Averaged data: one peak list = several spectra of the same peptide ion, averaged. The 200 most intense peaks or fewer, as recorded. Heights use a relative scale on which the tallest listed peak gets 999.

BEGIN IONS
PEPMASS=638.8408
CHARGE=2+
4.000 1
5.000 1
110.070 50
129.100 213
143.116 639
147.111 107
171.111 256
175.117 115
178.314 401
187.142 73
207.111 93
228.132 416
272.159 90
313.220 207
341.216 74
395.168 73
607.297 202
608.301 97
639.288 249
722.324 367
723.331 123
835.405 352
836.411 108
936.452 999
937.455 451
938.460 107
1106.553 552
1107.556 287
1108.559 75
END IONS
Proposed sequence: AVGITLDETTTR
Confidence: 99%
PTMs: none
Elemental formula: C53H93N15O21
Monoisotopic mass: 1275.6670 Da
Backbone bonds with an ion: 7 of 11
Taxon: Escherichia coli
Fragment assignments: 175.117 (y1 +R), 607.297 (y5), 722.324 (y6 +D), 835.405 (y7 +L), 936.452 (y8 +T), 1106.553 (y10 +GI), 171.111 (b2 +AV), 228.132 (b3 +G), 341.216 (b4 +I), 143.116 (a2), 313.220 (a4), 272.159 (int. GIT), 608.301 (y5 13C), 723.331 (y6 13C), 836.411 (y7 13C), 937.455 (y8 13C), 938.460 (y8 13C2), 1107.556 (y10 13C), 1108.559 (y10 13C2)

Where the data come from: The biological source of the sample is Escherichia coli. These are HCD spectra.